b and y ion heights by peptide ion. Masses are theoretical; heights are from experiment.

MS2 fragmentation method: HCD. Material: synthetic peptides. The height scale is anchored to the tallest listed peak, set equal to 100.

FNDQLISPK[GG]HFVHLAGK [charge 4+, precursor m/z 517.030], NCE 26
147.113	4 "y1",
204.134	3 "y2",
262.119	16 "b2",
263.161	1 "y5 2+",
275.171	3 "y3",
377.146	8 "b3",
386.229	2 "y7 2+",
388.255	3 "y4",
416.572	20 "y10 3+",
445.582	39 "y11 3+",
454.759	3 "y8 2+",
483.277	14 "y12 3+",
505.204	10 "b4",
514.268	1 "b12 3+",
520.972	7 "y13 3+",
525.314	6 "y5",
563.658	3 "y14 3+",
575.828	3 "y9 2+",
602.000	22 "y15 3+",
618.288	22 "b5",
624.354	58 "y10 2+",
640.015	22 "y16 3+",
640.336	22 "b16 3+",
667.870	100 "y11 2+",
724.412	41 "y12 2+",
731.372	5 "b6",
771.451	3 "y7",
780.954	29 "y13 2+",
844.983	3 "y14 2+",
902.497	1 "y15 2+",
908.510	3 "y8"

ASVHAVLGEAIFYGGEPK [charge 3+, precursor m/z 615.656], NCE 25
244.166	21 "y2",
325.661	4 "y6 2+",
373.208	1 "y3",
399.195	14 "y7 2+",
430.230	5 "y4",
432.732	15 "b9 2+",
455.737	4 "y8 2+",
466.241	5 "b5",
468.251	30 "b10 2+",
487.251	45 "y5",
524.793	11 "b11 2+",
565.309	9 "b6",
598.327	5 "b12 2+",
650.314	67 "y6",
678.393	12 "b7",
735.415	6 "b8",
797.383	100 "y7",
864.457	29 "b9",
910.467	16 "y8",
935.495	91 "b10",
981.504	6 "y9",
1048.579	32 "b11",
1195.647	8 "b12"

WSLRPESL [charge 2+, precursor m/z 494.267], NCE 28
132.102	70 "y1",
219.134	19 "y2",
274.119	9 "b2",
445.229	8 "y4",
543.304	8 "b4",
601.330	17 "y5",
714.414	68 "y6",
769.399	11 "b6",
801.446	100 "y7"

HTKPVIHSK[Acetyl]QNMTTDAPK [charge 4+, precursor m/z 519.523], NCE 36
147.113	31 "y1",
239.114	34 "b2",
244.166	100 "y2",
315.203	30 "y3",
357.542	3 "b9 3+",
367.209	6 "b3",
407.240	6 "b7 2+",
430.230	23 "y4",
438.242	5 "b11 3+",
531.277	62 "y5",
535.809	22 "b9 2+",
570.294	6 "y15 3+",
599.838	23 "b10 2+",
632.325	77 "y6",
656.860	62 "b11 2+",
722.380	6 "b12 2+",
763.365	13 "y7",
813.473	4 "b7"

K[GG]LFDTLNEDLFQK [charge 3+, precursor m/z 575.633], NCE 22
147.113	12 "y1",
275.171	7 "y2",
356.229	10 "b2",
360.190	9 "b5 2+",
390.200	3 "y6 2+",
416.732	8 "b6 2+",
422.240	20 "y3",
447.222	32 "y7 2+",
473.753	11 "b7 2+",
503.298	6 "b3",
503.764	6 "y8 2+",
535.324	14 "y4",
538.275	10 "b8 2+",
554.288	2 "y9 2+",
595.788	6 "b9 2+",
618.325	9 "b4",
650.351	39 "y5",
652.330	4 "b10 2+",
685.335	5 "y11 2+",
719.372	99 "b5",
725.864	3 "b11 2+",
779.393	40 "y6",
789.894	2 "b12 2+",
832.456	46 "b6",
893.436	100 "y7",
946.499	8 "b7",
1006.520	2 "y8",
1190.569	3 "b9",
1303.653	1 "b10"

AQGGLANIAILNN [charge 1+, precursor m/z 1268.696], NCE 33
133.061	3 "y1",
200.103	19 "b2",
247.104	28 "y2",
257.124	14 "b3",
314.146	24 "b4",
360.188	18 "y3",
427.230	69 "b5",
473.272	7 "y4",
498.267	49 "b6",
544.309	4 "y5",
612.310	56 "b7",
725.394	100 "b8",
796.431	64 "b9",
909.515	25 "b10",
1022.599	4 "b11"

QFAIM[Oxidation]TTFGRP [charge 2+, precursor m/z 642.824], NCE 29
276.134	36 "b2",
347.171	49 "b3",
413.200	12 "y7 2+",
460.255	8 "b4",
469.742	11 "y8 2+",
577.309	46 "y5",
678.357	100 "y6",
825.392	83 "y7",
938.476	34 "y8",
1009.514	59 "y9",
1156.582	6 "y10"

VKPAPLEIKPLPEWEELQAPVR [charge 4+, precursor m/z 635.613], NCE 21
175.119	3 "y1",
186.124	6 "y3 2+",
221.642	3 "y4 2+",
228.171	19 "b2",
274.187	2 "y2",
285.672	6 "y5 2+",
342.214	12 "y6 2+",
368.224	2 "b7 2+",
371.240	44 "y3",
396.261	2 "b4",
406.735	4 "y7 2+",
442.277	63 "y4",
471.256	4 "y8 2+",
471.622	1 "b13 3+",
488.813	8 "b9 2+",
533.648	11 "b14 3+",
564.296	7 "y9 2+",
570.336	92 "y5",
576.663	19 "b15 3+",
593.882	16 "b11 2+",
619.677	22 "b16 3+",
642.408	2 "b12 2+",
657.371	9 "b17 3+",
683.420	27 "y6",
700.058	5 "b18 3+",
706.929	64 "b13 2+",
715.397	6 "y18 3+",
723.737	8 "b19 3+",
735.440	4 "b7",
771.426	22 "y20 3+",
782.412	1 "y13 2+",
799.969	45 "b14 2+",
812.462	28 "y7",
848.524	4 "b8",
864.490	37 "b15 2+",
929.011	100 "b16 2+",
941.505	7 "y8",
985.554	16 "b17 2+",
1049.583	6 "b18 2+",
1072.591	1 "y18 2+",
1085.101	3 "b19 2+"

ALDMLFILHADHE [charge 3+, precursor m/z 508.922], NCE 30
185.128	64 "b2",
285.119	27 "y2",
300.155	45 "b3",
304.625	18 "y5 2+",
361.167	36 "y6 2+",
400.146	27 "y3",
417.709	18 "y7 2+",
471.183	45 "y4",
547.785	55 "y9 2+",
608.242	100 "y5",
613.305	18 "y10 2+",
670.819	82 "y11 2+",
721.326	100 "y6",
834.410	82 "y7",
981.479	91 "y8",
1094.563	18 "y9"

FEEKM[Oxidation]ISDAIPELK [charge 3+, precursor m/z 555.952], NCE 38
147.113	16 "y1",
243.650	6 "y4 2+",
260.197	45 "y2",
277.118	16 "b2",
341.149	1 "b5 2+",
389.239	6 "y3",
406.161	5 "b3",
441.207	2 "b7 2+",
486.292	100 "y4",
498.721	3 "b8 2+",
534.239	6 "b9 2+",
599.376	7 "y5",
670.413	5 "y6",
681.291	7 "b5",
703.829	1 "b12 2+",
785.440	6 "y7",
794.375	2 "b6",
872.472	5 "y8",
985.556	2 "y9",
996.434	2 "b8",
1067.471	2 "b9"